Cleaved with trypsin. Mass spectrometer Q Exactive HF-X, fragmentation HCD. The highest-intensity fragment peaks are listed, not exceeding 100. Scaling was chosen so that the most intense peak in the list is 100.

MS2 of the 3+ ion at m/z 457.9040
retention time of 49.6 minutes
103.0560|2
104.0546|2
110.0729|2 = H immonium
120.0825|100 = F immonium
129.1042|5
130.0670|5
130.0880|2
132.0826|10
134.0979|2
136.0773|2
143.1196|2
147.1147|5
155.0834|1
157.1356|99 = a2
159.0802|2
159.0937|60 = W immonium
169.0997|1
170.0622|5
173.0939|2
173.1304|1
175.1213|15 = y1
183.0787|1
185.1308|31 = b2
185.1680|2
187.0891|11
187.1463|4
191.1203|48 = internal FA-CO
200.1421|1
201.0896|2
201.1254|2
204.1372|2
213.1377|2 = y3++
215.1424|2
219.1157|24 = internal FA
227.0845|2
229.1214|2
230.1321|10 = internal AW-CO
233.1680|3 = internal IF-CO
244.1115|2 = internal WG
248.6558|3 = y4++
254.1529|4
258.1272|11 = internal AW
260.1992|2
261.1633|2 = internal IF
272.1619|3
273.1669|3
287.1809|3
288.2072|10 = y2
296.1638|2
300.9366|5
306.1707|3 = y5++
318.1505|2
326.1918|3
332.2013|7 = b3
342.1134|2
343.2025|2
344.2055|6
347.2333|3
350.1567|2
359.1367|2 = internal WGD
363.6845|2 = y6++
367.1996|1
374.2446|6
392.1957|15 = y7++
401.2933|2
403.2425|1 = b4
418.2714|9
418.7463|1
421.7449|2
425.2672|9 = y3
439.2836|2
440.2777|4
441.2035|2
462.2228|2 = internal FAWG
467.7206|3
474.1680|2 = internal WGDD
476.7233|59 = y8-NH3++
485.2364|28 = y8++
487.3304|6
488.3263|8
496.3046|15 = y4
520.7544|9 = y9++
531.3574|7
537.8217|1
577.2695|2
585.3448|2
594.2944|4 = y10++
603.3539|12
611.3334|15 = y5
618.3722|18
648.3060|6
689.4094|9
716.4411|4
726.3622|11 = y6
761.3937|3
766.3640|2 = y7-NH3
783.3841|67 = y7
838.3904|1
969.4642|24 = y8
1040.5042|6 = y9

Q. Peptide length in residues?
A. 12 residues.

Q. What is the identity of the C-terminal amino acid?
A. R (arginine).

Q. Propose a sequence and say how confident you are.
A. AIFAWGDDAHLR - almost certain, 99%